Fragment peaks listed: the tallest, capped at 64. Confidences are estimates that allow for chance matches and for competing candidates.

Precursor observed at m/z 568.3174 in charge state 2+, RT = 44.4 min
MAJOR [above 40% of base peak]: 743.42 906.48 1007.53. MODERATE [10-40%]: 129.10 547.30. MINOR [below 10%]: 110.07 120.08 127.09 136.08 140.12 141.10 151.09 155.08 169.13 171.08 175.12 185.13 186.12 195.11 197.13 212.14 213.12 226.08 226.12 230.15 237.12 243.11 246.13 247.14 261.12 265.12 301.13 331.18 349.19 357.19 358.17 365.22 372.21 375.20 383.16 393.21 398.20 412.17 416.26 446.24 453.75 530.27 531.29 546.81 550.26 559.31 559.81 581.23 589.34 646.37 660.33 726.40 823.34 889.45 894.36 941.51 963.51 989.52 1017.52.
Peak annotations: y(1) = 175.12, y(4) = 547.30, y(5) = 646.37, y(6) = 743.42, y(6)++ = 372.21, y(7) = 906.48, y(7)++ = 453.75, y(8) = 1007.53, b(2) = 230.15, b(3) = 393.21, b(5) = 589.34, y(4)-NH3 = 530.27, y(6)-NH3 = 726.40, y(7)-NH3 = 889.45, y(8)-H2O = 989.52, b(2)-H2O = 212.14, b(2)-NH3 = 213.12, b(3)-H2O = 375.20, b(4)-NH3++ = 237.12, a(3) = 365.22, p-H2O++ = 559.31, PV-CO internal = 169.13, PV internal = 197.13, YP internal = 261.12, TY internal = 265.12, imm. F = 120.08, imm. Y = 136.08, p-H2O++ iso1 = 559.81
Proposed sequence: KTYPVPFQR
Match probability: 0.99
Elemental formula: C54H82N14O13 | Calculated monoisotopic mass: 1134.6186 Da | Cleavages seen: 6 of 8 | Source protein: UDP-glucuronosyltransferase 1A1 (UGT1A1, P22309) | Position in protein: 77-85 | Protein's organism: Homo sapiens | Observed mass: 1134.620 Da | Stretches of unproven order: P6-Q8

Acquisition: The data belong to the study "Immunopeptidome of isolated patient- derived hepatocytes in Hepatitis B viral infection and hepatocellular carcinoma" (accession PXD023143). The biological source of the sample is Homo sapiens. Sample details: extract: HLA-I bound peptides (immunoprecipitation). Proteolytic digestion was not part of the sample preparation. MS/MS on Orbitrap Fusion Lumos, fragmentation by HCD.